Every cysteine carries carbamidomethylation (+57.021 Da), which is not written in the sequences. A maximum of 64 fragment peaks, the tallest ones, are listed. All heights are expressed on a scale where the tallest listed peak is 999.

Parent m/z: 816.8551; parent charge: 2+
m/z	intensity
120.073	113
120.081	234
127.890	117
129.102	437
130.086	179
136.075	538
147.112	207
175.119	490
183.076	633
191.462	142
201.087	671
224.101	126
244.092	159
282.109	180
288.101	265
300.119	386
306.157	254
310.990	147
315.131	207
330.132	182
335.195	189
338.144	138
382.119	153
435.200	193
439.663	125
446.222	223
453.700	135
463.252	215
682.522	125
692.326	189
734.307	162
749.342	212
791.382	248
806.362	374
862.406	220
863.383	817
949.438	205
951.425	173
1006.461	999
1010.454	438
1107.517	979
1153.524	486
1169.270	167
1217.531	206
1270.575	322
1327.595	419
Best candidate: SSMGYTGSANIEEMR
Confidence in the match: 99%
Calculated monoisotopic mass: 1631.6920 Da
Mass error: +2.3 ppm
Matched intensity: 37%
Bond coverage: 10 of 14
Order not shown by the fragments: S1-M3, N10-E12
Fragment ions:
175.12 → y1
306.16 → y2
435.20 → y3
791.38 → y6
862.41 → y7
949.44 → y8
1006.46 → y9
1107.52 → y10
1270.58 → y11
1327.60 → y12
288.10 → b3-H2O
136.08 → imm(Y)

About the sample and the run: The protein sample was treated with trypsin for digestion. The instrument in this experiment was Q Exactive; ions were fragmented by HCD.